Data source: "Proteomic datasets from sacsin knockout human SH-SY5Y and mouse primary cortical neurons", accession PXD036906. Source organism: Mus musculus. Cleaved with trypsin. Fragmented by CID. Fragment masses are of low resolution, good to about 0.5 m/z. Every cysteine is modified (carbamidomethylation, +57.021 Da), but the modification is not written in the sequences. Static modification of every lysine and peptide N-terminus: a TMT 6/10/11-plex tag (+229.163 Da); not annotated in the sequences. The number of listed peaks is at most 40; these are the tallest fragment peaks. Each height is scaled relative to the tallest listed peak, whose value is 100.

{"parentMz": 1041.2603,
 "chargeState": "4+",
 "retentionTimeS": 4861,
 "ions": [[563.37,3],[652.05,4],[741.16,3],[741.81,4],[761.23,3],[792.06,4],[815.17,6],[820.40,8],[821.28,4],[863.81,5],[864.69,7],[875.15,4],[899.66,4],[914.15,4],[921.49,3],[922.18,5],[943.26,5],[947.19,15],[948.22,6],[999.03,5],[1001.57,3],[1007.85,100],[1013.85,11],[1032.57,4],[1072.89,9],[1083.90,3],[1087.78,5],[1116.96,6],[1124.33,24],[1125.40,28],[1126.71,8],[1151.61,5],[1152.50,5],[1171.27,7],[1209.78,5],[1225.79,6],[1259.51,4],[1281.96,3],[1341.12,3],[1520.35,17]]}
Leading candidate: CELEGEPTEGSDLTLQCESASGTKPIVYYWQR, good, 90%
Modified residues: only the fixed ones
Calculated mass: 4161.0077 Da
Mass error: +1.1 ppm
Explained intensity: 54%
Bonds covered: 11 of 31
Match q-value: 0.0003
Protein: CXADR-like membrane protein (Clmp, Q8R373)
Observed mass: 4161.012 Da
Order not shown by the fragments: C1-E4, G5-E6, P7-L15, Q16-C17, E18-A20, G22-T23, P25-I26, Y29-R32
Assigned peaks: 652.05 [y4], 815.17 [y5], 914.15 [y6], 1124.33 [y8], 820.40 [y11^2+], 863.81 [y12^2+], 1007.85 [y15^2+], 1151.61 [y17^2+], 1072.89 [y26^3+], 761.23 [b4], 947.19 [b6], 1341.12 [b23^2+], 948.22 [b6 13C]